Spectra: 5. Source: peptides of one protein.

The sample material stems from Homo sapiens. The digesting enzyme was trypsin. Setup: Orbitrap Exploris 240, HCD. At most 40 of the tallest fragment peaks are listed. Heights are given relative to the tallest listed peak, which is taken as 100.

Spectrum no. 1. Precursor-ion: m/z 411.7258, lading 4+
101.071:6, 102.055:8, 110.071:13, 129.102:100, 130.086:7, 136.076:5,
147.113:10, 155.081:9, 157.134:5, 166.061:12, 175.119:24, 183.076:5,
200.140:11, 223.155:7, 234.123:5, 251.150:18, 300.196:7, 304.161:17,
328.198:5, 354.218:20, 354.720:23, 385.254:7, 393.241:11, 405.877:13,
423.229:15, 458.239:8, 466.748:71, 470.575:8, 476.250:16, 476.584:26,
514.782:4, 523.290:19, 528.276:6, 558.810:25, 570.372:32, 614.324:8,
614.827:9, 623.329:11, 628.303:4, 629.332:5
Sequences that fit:
  AKQAEAISKRQEER (99%)
Fragment ions: [(101.07, "Imm-Q"), (102.06, "Imm-E"), (175.12, "y1"), (200.14, "b2"), (304.16, "y2"), (328.20, "b3"), (423.23, "y6^2"), (458.24, "y7-17^2"), (466.75, "y7^2"), (514.78, "y8-17^2"), (523.29, "y8^2"), (528.28, "b5"), (558.81, "y9^2"), (614.32, "y10-18^2"), (614.83, "y10-18^2+i"), (623.33, "y10^2")]

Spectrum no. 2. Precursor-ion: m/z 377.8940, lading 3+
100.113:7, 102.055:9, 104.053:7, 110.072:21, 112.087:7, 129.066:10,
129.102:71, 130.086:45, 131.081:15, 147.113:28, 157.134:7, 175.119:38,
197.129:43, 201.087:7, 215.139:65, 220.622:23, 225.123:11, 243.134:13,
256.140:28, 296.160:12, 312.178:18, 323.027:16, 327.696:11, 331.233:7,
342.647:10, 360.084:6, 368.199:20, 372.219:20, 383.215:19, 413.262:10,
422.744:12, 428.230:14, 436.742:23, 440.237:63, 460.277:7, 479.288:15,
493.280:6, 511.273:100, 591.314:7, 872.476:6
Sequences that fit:
  KRQKMEAIK (99%)
Fragment ions: [(102.06, "Imm-E"), (104.05, "Imm-M"), (112.09, "Imm-R-17"), (129.10, "y1-18"), (130.09, "y1-17"), (147.11, "y1"), (296.16, "y5^2"), (327.70, "b5-18^2"), (331.23, "y3"), (372.22, "parent-17^3"), (413.26, "b3"), (428.23, "b7-17^2"), (436.74, "b7^2"), (460.28, "y4"), (493.28, "b8^2"), (591.31, "y5"), (872.48, "b7")]

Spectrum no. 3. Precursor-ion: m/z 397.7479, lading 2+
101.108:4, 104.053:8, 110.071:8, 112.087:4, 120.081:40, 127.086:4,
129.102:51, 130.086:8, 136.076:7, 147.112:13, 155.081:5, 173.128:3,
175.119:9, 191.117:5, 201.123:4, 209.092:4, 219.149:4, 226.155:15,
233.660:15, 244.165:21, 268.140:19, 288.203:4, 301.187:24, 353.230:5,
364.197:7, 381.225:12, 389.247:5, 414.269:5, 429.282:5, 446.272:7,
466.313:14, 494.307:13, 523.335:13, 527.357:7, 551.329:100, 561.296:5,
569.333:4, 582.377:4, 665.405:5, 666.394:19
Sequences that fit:
  (pyro)-QRLIGPK (99%)
Fragment ions: [(101.11, "Imm-K"), (112.09, "Imm-R-17"), (127.09, "internal GP-28"), (129.10, "y1-18"), (130.09, "y1-17"), (147.11, "y1"), (155.08, "internal GP"), (226.16, "y2-18"), (244.17, "y2"), (268.14, "b2"), (301.19, "y3"), (353.23, "a3"), (364.20, "b3-17"), (381.23, "b3"), (414.27, "y4"), (466.31, "a4"), (494.31, "b4"), (523.34, "a5"), (527.36, "y5"), (551.33, "b5")]

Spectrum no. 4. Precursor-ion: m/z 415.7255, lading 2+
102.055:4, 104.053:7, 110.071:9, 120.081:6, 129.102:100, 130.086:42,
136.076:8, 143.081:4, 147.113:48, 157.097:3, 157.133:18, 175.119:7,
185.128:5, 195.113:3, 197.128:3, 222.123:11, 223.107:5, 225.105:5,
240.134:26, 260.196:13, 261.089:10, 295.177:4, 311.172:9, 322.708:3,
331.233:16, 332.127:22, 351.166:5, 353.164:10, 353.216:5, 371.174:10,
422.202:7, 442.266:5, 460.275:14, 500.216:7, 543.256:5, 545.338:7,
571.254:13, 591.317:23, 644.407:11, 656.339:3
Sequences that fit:
  (pyro)-QKMEAIK (99%)
Fragment ions: [(102.06, "Imm-E"), (104.05, "Imm-M"), (129.10, "y1-18"), (130.09, "y1-17"), (147.11, "y1"), (157.13, "internal AI-28"), (185.13, "internal AI"), (222.12, "b2-18"), (223.11, "b2-17"), (240.13, "b2"), (260.20, "y2"), (261.09, "internal ME"), (331.23, "y3"), (332.13, "internal MEA"), (353.16, "b3-18"), (371.17, "b3"), (442.27, "y4-18"), (460.28, "y4"), (500.22, "b4"), (543.26, "a5"), (571.25, "b5"), (591.32, "y5")]

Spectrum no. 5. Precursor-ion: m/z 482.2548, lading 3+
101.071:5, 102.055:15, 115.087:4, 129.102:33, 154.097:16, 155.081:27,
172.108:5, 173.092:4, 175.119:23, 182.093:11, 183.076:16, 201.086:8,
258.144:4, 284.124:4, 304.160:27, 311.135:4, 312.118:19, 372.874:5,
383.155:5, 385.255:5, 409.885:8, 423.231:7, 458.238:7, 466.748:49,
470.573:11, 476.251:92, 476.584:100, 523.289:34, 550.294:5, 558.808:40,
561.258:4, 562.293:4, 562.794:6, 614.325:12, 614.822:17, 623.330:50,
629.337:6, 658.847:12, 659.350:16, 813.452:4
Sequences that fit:
  QAEAISKRQEER (99%)
Fragment ions: [(101.07, "a1"), (102.06, "Imm-E"), (172.11, "a2"), (173.09, "internal AE-28"), (175.12, "y1"), (182.09, "b2-18"), (183.08, "b2-17"), (201.09, "internal AE"), (304.16, "y2"), (311.14, "b3-18"), (312.12, "b3-17"), (372.87, "y9^3"), (383.16, "b4-17"), (423.23, "y6^2"), (458.24, "y7-17^2"), (466.75, "y7^2"), (476.25, "parent-18^3"), (476.58, "parent-17^3"), (523.29, "y8^2"), (550.29, "y9-17^2"), (558.81, "y9^2"), (561.26, "y4"), (562.29, "b10-18^2"), (562.79, "b10-17^2"), (614.33, "y10-18^2"), (614.82, "y10-17^2"), (623.33, "y10^2"), (658.85, "y11^2"), (659.35, "y11^2+i")]

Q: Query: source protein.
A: KRR1 small subunit processome component homolog (KRR1, Q13601).

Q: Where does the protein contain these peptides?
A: QRLIGPK (162-168), KRQKMEAIK (295-303), QKMEAIK (297-303), AKQAEAISKRQEER (304-317), QAEAISKRQEER (306-317).

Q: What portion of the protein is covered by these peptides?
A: Covered residues: 30/381 (8%).